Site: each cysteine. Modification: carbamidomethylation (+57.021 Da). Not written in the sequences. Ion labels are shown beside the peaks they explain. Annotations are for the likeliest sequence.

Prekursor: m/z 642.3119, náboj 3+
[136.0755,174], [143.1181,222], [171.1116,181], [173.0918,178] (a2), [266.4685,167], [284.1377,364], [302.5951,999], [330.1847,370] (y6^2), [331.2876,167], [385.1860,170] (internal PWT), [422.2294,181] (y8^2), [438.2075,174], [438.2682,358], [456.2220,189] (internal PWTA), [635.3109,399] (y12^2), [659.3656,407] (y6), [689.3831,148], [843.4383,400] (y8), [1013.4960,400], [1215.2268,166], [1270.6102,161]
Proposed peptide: AEPWTAPEEAPSPMAGRK
How sure: 60%
Next best: none found
Measured neutral mass: 1923.914 Da

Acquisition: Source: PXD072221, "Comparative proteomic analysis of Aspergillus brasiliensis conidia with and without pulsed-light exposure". The sample comes from Aspergillus brasiliensis CBS 101740. Sample conditions: strain: CBS 101740; material: conidia; treatment: untreated control; dose: 0 J/cm2. The protease here was trypsin. Which instrument? Q Exactive HF.